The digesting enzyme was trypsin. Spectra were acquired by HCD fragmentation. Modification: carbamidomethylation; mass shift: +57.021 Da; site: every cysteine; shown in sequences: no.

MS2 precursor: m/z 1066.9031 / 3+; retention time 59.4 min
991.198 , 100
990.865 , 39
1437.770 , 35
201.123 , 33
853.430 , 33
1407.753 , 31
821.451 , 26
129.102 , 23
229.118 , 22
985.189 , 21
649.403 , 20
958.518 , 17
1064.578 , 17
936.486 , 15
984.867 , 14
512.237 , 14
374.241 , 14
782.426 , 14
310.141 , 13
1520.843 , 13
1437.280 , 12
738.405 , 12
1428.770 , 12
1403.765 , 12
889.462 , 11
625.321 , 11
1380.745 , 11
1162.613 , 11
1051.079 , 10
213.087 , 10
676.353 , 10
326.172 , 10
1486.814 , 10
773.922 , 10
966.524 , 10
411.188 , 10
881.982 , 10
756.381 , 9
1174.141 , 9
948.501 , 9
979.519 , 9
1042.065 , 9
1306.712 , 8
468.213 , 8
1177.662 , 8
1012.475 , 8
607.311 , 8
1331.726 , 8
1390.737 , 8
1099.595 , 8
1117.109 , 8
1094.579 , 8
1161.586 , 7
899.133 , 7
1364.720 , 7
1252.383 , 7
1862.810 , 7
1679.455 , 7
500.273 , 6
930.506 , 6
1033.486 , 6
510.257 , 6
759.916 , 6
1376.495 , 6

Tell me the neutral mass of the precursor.
Evaluating 3 × (m/z − 1.00728) gives 3197.687 Da.

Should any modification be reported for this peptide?
No modifications to list.

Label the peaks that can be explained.
374.241 [y_3 +NLK] | 649.403 [y_5 +FK] | 821.451 [y_7 +GD] | 936.486 [y_8 +D] | 1064.578 [y_9 +K] | 1177.662 [y_10 +I] | 1306.712 [y_11 +E] | 1407.753 [y_12 +T] | 1520.843 [y_13 +I] | 881.982 [y_15++ +NK] | 1117.109 [y_19++] | 1437.280 [y_25++] | 958.518 [y_25+++] | 990.865 [y_26+++ +P] | 229.118 [b_2 +DL] | 326.172 [b_3 +P] | 853.430 [b_8] | 966.524 [b_9 +L] | 129.102 [y_1-H2O] | 1390.737 [y_12-NH3] | 930.506 [y_16-NH3++] | 1051.079 [y_18-NH3++] | 1428.770 [y_25-NH3++] | 948.501 [b_9-H2O] | 201.123 [a_2] | 310.141 [PPD internal] | 411.188 [PPDT internal] | 512.237 [PPDTT internal] | 625.321 [PPDTTL internal] | 991.198 [y_26+++ 13C] | 1437.770 [y_25++ 13C]

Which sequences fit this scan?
{"DLPPDTTLLDLQNNKITEIKDGDFKNLK": 0.99}